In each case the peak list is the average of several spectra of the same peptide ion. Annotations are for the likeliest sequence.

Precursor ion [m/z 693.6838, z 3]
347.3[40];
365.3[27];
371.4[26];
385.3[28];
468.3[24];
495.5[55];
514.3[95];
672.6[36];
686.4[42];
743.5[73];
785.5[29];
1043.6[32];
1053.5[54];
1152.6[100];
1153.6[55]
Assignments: 347.3 -> y3 | 371.4 -> y7 2+ | 1053.5 -> b9 | 1152.6 -> b10 | 1153.6 -> b10 13C
Top hit: M(ox)GYVQTHGYVWVPPTLSK (tentative, 60%)

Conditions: organism=Zea mays. MS2 fragmentation method: HCD. Fragment m/z values are accurate only to about 0.5.